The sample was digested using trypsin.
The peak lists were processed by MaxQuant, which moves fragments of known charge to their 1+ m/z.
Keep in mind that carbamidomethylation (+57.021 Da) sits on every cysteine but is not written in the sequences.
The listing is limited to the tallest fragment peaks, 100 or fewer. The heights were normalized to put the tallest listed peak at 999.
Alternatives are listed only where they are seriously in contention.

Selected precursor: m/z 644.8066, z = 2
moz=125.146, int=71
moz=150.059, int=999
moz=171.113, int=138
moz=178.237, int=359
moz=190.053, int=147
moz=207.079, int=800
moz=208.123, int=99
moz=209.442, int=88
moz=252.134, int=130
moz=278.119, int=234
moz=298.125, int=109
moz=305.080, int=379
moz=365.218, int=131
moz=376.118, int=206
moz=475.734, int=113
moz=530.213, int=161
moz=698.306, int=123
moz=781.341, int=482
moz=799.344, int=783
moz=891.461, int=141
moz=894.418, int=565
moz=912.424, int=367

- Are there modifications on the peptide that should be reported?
  No.

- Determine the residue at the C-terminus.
  The residue is methionine (M).

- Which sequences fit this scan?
  EGVEDPATIVAGM 99%

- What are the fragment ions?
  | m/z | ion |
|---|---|
| 150.059 | y(1) |
| 171.113 | internal-VA |
| 207.079 | y(2) |
| 278.119 | y(3) |
| 530.213 | b(5) |
| 698.306 | b(7) |
| 781.341 | b(8)-H2O |
| 799.344 | b(8) |
| 894.418 | b(9)-H2O |
| 912.424 | b(9) |

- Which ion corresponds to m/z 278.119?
  It is y(3) at m/z 278.119: the last 3 residues (AGM), charge 1+.

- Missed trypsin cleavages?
  No, none.

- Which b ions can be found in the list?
  b5, b7, b8 and b9.